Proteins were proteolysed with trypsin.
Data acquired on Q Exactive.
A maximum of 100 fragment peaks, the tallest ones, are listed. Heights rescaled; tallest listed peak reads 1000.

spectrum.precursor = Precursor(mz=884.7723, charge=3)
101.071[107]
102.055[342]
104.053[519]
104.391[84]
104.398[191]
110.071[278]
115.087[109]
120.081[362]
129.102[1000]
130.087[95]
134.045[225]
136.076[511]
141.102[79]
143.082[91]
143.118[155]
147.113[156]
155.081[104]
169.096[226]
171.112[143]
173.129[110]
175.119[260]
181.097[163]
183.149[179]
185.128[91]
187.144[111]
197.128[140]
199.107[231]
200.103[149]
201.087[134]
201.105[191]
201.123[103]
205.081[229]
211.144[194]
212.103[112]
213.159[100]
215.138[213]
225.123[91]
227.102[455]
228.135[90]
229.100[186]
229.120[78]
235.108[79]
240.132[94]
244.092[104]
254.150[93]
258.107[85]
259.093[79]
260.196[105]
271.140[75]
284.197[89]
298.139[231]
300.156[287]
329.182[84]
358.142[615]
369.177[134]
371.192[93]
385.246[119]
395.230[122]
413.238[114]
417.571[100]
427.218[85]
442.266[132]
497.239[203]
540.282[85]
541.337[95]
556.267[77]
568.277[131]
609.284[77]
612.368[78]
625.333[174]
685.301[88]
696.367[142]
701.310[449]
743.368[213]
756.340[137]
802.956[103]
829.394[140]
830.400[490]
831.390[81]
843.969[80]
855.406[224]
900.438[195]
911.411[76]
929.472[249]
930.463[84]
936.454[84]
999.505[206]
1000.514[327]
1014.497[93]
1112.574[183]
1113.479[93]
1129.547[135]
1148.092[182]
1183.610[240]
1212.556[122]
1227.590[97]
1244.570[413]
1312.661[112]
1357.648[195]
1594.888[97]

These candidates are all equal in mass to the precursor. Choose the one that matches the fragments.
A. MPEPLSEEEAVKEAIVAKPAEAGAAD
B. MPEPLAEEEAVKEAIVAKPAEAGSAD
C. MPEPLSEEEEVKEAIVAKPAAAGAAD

Candidate A. Matches among the b and y ions: 15 for A, 6 for B and 7 for C.

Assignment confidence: near certain, 99%
Peak assignments:
102.055,immonium E
104.053,immonium M
134.045,y1
200.103,int AGA
201.105,a2
205.081,y2
229.100,b2
258.107,y3-H2O
271.140,int AGAA
284.197,int AIV
298.139,int PAE
300.156,int EAV
329.182,int KEA
358.142,b3
369.177,int PAEA
413.238,int EAIV
427.218,int EPLS
442.266,int KEAI
540.282,a5
568.277,b5
685.301,int PLSEEE
701.310,y8
829.394,y9
900.438,y10
999.505,y11
1112.574,y12
1113.479,b10
1148.092,y23^2+
1183.610,y13
1212.556,b11
1312.661,y14